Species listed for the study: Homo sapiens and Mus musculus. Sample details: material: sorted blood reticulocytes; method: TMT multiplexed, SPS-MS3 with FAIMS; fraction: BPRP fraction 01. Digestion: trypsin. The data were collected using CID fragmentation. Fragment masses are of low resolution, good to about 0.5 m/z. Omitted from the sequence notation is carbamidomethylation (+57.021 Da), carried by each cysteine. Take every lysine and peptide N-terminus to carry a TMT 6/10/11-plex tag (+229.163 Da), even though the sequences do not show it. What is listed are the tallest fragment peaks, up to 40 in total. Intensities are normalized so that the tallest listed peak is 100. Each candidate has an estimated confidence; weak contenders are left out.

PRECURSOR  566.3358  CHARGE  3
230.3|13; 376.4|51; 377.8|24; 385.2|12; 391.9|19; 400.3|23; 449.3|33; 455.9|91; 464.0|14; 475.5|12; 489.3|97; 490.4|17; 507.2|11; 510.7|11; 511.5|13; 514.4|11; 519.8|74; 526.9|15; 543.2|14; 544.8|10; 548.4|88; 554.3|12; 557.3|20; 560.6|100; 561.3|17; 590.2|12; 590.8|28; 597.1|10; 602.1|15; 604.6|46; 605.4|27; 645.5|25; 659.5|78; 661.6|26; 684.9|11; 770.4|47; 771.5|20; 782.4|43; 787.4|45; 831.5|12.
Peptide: VGQMHQQGILK
ID confidence: 99%
Molecular formula: C69[13C]8H131N19[15N]2O19S; Precursor error: -0.2 ppm; Intensity explained: 67%; Bond coverage: 9 of 10; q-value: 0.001; Neutral mass: 1695.986 Da
Peak annotations:
376.4 → y1
489.3 → y2
659.5 → y4
787.4 → y5
526.9 → y7++
684.9 → y10++
514.4 → b3
645.5 → b4
782.4 → b5
391.9 → b5++
455.9 → b6++
519.8 → b7++
548.4 → b8++
604.6 → b9++
661.6 → b10++
560.6 → precursor-H2O+++
490.4 → y2 13C